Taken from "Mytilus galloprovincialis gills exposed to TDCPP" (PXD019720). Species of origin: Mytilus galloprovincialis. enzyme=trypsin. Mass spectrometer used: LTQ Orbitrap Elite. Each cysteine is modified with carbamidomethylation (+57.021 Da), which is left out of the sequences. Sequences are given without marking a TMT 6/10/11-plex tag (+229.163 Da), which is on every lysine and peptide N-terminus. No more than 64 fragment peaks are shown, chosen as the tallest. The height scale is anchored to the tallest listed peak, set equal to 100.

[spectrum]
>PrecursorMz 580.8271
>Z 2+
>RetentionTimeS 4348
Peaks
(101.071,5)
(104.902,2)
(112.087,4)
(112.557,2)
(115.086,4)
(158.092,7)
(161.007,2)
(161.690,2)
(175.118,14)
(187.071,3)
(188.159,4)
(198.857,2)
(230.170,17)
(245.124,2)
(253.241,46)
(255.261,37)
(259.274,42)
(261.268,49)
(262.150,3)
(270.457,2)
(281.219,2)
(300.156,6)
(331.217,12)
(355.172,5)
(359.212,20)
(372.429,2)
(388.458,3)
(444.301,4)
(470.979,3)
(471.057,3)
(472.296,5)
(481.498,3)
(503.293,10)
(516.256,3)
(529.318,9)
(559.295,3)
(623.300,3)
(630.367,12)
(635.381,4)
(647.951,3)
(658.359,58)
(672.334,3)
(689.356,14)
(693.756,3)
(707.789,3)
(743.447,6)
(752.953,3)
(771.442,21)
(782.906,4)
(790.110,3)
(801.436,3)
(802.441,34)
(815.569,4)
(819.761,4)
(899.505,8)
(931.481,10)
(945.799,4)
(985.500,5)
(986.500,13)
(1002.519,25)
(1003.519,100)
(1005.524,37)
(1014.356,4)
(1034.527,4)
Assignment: EIGELQSR
Posterior probability: 99%
Mods: only the fixed ones | Theoretical neutral mass: 1159.6400 Da | Precursor error: -0.3 ppm | Intensity explained: 37% | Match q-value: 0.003 | Source protein: Rootletin (MGAL_10B030738, A0A8B6DTX0) | Residues: 415-422 | Taxon: Mytilus galloprovincialis
Peaks accounted for: 101.071 (imm(Q)) | 112.087 (imm(R-NH3)) | 158.092 (y1-NH3+) | 175.118 (y1+) | 230.170 (tag ion) | 245.124 (y2-NH3+) | 262.150 (y2+) | 300.156 (internal IGE) | 331.217 (a1+) | 359.212 (b1+) | 444.301 (a2+) | 472.296 (b2+) | 503.293 (y4+) | 529.318 (b3+) | 630.367 (a4+) | 658.359 (b4+) | 672.334 (y6-NH3+) | 689.356 (y6+) | 743.447 (a5+) | 771.442 (b5+) | 802.441 (y7+) | 899.505 (b6+)